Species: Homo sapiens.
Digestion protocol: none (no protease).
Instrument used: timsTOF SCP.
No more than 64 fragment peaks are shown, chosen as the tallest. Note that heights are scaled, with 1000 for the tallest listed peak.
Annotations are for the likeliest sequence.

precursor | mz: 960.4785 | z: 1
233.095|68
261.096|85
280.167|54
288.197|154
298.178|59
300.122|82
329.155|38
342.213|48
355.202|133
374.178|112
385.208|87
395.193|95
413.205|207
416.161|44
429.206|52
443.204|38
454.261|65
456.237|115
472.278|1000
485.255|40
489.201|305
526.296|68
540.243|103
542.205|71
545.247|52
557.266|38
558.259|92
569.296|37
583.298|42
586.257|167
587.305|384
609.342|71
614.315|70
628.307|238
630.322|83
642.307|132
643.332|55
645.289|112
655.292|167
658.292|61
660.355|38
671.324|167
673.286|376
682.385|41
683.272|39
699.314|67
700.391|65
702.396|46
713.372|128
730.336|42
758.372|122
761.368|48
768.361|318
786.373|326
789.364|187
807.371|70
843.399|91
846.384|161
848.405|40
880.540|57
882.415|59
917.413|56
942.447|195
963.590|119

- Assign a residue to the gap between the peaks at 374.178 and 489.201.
  The spacing of 115.023 matches aspartate (D), whose residue mass is 115.027.

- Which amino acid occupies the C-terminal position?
  Valine, symbol V.

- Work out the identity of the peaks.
  233.095 (a2+) | 261.096 (b2+) | 280.167 (internal-PSL-H2O) | 288.197 (y3+) | 298.178 (internal-PSL) | 300.122 (internal-DPS) | 355.202 (internal-PSLG) | 374.178 (b3+) | 413.205 (internal-IDPS) | 454.261 (y5-H2O+) | 472.278 (y5+) | 489.201 (b4+) | 558.259 (a5+) | 569.296 (y6-H2O+) | 586.257 (b5+) | 587.305 (y6+) | 645.289 (a6+) | 655.292 (b6-H2O+) | 673.286 (b6+) | 682.385 (y7-H2O+) | 700.391 (y7+) | 758.372 (a7+) | 768.361 (b7-H2O+) | 786.373 (b7+) | 843.399 (b8+) | 942.447 (precursor-H2O+)

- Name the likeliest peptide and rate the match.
  MEIDPSLGV
Confidence: 99%

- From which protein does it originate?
  ATPase GET3 (GET3, O43681), residues 103 to 111.

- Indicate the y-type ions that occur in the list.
  y3, y5, y6 and y7.

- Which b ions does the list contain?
  b2, b3, b4, b5, b6, b7 and b8.